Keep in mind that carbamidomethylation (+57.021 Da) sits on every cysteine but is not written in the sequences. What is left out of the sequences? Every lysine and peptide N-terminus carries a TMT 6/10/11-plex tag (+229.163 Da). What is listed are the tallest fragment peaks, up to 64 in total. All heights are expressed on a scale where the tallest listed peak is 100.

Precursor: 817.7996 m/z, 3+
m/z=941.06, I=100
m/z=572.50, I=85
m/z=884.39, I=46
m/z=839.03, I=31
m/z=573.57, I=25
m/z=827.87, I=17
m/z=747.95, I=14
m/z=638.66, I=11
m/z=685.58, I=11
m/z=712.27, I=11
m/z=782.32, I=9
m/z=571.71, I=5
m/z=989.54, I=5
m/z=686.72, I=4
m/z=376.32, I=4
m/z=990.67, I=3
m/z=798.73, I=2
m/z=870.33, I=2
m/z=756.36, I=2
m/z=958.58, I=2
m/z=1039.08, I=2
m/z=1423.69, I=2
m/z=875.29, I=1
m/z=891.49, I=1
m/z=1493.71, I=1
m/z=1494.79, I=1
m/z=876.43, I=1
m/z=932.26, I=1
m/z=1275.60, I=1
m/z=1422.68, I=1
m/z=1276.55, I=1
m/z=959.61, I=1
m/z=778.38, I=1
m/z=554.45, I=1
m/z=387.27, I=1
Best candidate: AGLYNQISQAFACLLPVK, very high
Calculated mass: 2450.3761 Da | Precursor mass error: +0.3 ppm | Protein match: GMP synthase [glutamine-hydrolyzing] (GUA1, P38625) | Position in protein: 438-455 | Neutral mass: 2450.377 Da | Residues the ladder does not order: A1-I7, S8-A10, A12-C13, P16-V17
Assigned peaks:
* 572.50 = y3+
* 884.39 = b14++
* 573.57 = y3+ iso1
* 827.87 = b13++
* 638.66 = b10++
* 685.58 = y4+
* 712.27 = b11++
* 989.54 = b7+
* 686.72 = y4+ iso1
* 376.32 = y1+
* 990.67 = b7+ iso1
* 798.73 = y5+

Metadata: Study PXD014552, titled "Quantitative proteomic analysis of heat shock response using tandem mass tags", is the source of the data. Biological source: Saccharomyces cerevisiae. Yeast proteome changes during the heat shock response were quantified with TMT 2-plex labelling to assess the precision of peptide-level quantitation using multinotch MS3. Each labelled mix combines two conditions, was fractionated by basic-pH reversed-phase chromatography, and was analysed as a series of fractions; three such experiments were run. Expect fragment mass errors of up to 0.5 m/z.